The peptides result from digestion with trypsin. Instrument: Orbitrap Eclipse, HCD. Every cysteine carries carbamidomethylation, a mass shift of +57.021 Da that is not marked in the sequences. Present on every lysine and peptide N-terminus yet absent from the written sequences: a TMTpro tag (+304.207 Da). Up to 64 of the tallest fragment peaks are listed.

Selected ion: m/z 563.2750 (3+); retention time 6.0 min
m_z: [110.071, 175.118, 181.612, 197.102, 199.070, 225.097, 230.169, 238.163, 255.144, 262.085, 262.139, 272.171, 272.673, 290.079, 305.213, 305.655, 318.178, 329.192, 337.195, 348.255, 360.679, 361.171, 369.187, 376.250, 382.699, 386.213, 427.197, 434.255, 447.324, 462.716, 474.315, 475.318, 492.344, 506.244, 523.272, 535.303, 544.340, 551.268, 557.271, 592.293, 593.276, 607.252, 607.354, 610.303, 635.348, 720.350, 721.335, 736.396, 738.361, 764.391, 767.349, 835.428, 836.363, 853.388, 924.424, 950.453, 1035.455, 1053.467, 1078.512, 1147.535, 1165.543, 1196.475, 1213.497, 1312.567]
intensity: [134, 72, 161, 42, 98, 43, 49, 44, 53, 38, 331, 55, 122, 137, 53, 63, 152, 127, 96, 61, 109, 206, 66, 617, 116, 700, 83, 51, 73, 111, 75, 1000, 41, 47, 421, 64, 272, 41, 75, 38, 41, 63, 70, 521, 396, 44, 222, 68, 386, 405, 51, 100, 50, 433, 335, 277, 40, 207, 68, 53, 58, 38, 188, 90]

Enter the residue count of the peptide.
A total of 13 residues.

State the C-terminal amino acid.
It is arginine (R).

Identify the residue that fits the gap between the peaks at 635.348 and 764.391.
The spacing comes out at 129.043. That corresponds to glutamate (E), residue mass 129.043.

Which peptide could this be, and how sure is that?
{"AVCEADQSHGGPR": 0.99}

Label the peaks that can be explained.
110.07 -> immonium H; 175.12 -> y1; 197.10 -> internal SH-CO; 225.10 -> internal SH; 255.14 -> y2-NH3; 262.09 -> internal CE-CO; 262.14 -> y5 2+; 272.17 -> y2; 290.08 -> internal CE; 305.21 -> tag ion; 305.66 -> y6 2+; 329.19 -> y3; 348.26 -> a1; 360.68 -> y7-H2O 2+; 361.17 -> y7-NH3 2+; 369.19 -> y4-NH3; 376.25 -> b1; 386.21 -> y4; 427.20 -> y8 2+; 447.32 -> a2; 462.72 -> y9 2+; 475.32 -> b2; 506.24 -> y5-NH3; 523.27 -> y5; 557.27 -> p-H2O 3+; 592.29 -> y6-H2O; 593.28 -> y6-NH3; 607.25 -> y11 2+; 607.35 -> a3; 610.30 -> y6; 635.35 -> b3; 720.35 -> y7-H2O; 721.34 -> y7-NH3; 736.40 -> a4; 738.36 -> y7; 764.39 -> b4; 835.43 -> b5; 836.36 -> y8-NH3; 853.39 -> y8; 924.42 -> y9; 950.45 -> b6; 1035.46 -> y10-H2O; 1053.47 -> y10; 1078.51 -> b7; 1147.54 -> b8-H2O; 1165.54 -> b8; 1196.48 -> y11-NH3; 1213.50 -> y11; 1312.57 -> y12

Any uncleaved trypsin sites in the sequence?
Missed sites: 0.

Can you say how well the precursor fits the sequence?
Referenced to the computed m/z of 563.2762, the error is -2.2 ppm.

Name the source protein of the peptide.
TRAF-type zinc finger domain-containing protein 1 (TRAFD1, O14545), residues 265 to 277.